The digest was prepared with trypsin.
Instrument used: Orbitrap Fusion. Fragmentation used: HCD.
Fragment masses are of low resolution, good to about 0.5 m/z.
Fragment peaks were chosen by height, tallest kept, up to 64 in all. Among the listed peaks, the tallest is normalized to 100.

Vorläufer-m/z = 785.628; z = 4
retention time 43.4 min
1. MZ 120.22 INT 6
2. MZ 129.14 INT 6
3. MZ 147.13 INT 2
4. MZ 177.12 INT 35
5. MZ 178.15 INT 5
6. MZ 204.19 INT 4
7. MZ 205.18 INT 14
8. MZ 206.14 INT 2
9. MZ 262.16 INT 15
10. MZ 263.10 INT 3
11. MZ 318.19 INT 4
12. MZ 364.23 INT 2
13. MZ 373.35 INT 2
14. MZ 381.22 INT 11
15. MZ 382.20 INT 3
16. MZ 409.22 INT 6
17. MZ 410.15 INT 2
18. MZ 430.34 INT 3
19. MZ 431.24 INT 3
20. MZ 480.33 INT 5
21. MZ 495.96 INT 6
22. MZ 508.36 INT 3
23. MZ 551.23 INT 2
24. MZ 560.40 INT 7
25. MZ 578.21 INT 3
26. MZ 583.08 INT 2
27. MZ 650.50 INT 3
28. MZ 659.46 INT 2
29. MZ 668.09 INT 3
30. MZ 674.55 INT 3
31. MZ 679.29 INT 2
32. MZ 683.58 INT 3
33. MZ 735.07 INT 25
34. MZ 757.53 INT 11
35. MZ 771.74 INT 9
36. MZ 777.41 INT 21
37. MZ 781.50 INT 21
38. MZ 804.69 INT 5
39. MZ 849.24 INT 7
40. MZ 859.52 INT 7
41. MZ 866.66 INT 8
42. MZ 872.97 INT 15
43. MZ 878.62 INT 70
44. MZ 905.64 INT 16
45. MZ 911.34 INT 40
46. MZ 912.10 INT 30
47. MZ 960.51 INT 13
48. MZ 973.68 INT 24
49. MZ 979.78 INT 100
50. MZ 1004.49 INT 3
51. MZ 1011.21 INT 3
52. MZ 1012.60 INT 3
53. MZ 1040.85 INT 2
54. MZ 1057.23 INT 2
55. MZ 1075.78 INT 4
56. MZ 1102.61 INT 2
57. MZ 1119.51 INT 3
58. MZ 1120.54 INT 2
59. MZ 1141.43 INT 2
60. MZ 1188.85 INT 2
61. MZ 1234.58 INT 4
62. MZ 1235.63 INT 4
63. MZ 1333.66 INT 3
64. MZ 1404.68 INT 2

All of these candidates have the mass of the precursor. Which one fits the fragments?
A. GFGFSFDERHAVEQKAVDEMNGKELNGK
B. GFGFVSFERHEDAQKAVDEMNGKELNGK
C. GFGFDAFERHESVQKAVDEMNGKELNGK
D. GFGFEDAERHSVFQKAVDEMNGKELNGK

Pick B, GFGFVSFERHEDAQKAVDEMNGKELNGK. b and y ions matched in the spectrum: 24 for A, 32 for B, 30 for C and 24 for D.

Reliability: 99%
Interpreted peaks: 147.13 is y_1 | 204.19 is y_2 | 318.19 is y_3 | 431.24 is y_4 | 560.40 is y_5 | 859.52 is y_8 | 430.34 is y_8(2+) | 495.96 is y_9(2+) | 1119.51 is y_10 | 1234.58 is y_11 | 1333.66 is y_12 | 1404.68 is y_13 | 866.66 is y_16(2+) | 1057.23 is y_19(2+) | 757.53 is y_20(3+) | 911.34 is y_24(3+) | 960.51 is y_25(3+) | 205.18 is b_2 | 262.16 is b_3 | 409.22 is b_4 | 508.36 is b_5 | 1011.21 is b_18(2+) | 1075.78 is b_19(2+) | 129.14 is y_1-H2O | 1102.61 is y_10-NH3 | 177.12 is a_2 | 381.22 is a_4 | 480.33 is a_5 | 781.50 is precursor-H2O(4+) | 120.22 is imm. F | 410.15 is b_4 M+1 | 1120.54 is y_10 M+1 | 1235.63 is y_11 M+1